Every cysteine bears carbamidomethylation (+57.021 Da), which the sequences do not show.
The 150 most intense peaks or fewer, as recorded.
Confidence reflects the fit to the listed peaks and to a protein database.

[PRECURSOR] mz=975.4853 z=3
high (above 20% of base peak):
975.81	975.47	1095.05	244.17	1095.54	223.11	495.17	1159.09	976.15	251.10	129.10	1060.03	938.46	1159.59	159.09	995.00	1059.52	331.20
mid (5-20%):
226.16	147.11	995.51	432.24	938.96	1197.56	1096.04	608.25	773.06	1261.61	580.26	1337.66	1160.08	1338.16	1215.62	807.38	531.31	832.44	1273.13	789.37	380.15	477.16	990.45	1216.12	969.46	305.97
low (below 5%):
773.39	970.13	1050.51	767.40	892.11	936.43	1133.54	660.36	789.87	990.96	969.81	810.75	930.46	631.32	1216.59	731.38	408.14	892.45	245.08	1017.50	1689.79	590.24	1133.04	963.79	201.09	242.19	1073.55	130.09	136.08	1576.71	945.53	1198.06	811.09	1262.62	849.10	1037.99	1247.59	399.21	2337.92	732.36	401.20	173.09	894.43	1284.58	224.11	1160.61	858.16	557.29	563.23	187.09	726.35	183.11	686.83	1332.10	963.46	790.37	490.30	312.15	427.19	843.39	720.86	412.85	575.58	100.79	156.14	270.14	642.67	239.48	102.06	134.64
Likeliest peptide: SYEDLKAELGNSRDWSQITAEVTSPK
Probability correct: 99%
Next best: nothing close
Modifications: none
Elemental formula: C126H198N34O46
Monoisotopic mass: 2923.4199 Da
Error: +4.8 ppm
Interpreted peaks:
prec+++ iso1: 975.81
prec+++: 975.47
y20++: 1095.05
y2: 244.17
y20++ iso1: 1095.54
a2: 223.11
b4: 495.17
y21++: 1159.09
prec+++ iso2: 976.15
b2: 251.10
y1-H2O: 129.10
y17++: 938.46
y21++ iso1: 1159.59
immonium W: 159.09
y18++: 995.00
y19++: 1059.52
y3: 331.20
y2-H2O: 226.16
y1: 147.11
y18++ iso1: 995.51
y4: 432.24
y17++ iso1: 938.96
b21++: 1197.56
y20++ iso2: 1096.04
b5: 608.25
a5: 580.26
y24++: 1337.66
y24++ iso1: 1338.16
y22++: 1215.62
b7: 807.38
y5: 531.31
y8: 832.44
y23++: 1273.13
b7-H2O: 789.37
b3: 380.15
b4-H2O: 477.16
b17++: 990.45
y22++ iso1: 1216.12
prec-H2O+++: 969.46
y19-H2O++: 1050.51
y24+++: 892.11
b8: 936.43
b20++ iso1: 1133.54
y6: 660.36
b17++ iso1: 990.96
y7: 731.38
int YED: 408.14
y24+++ iso1: 892.45
int ED: 245.08
b5-H2O: 590.24
b20++: 1133.04
int AE: 201.09
int LK: 242.19
y1-NH3: 130.09
immonium Y: 136.08
y9: 945.53
b21++ iso1: 1198.06
y23+++: 849.10
b18-H2O++: 1037.99
b13++: 732.36
int TAEV: 401.20
int TA: 173.09
a2 iso1: 224.11
immonium E: 102.06

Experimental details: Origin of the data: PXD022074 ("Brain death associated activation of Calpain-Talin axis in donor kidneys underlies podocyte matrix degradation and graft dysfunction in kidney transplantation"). The biological material was derived from Homo sapiens. The sample: run type: fraction series; material: kidney cortex biopsy, pooled; fraction: gel slice 08. The proteins underwent trypsin digestion. Recorded on Q Exactive HF.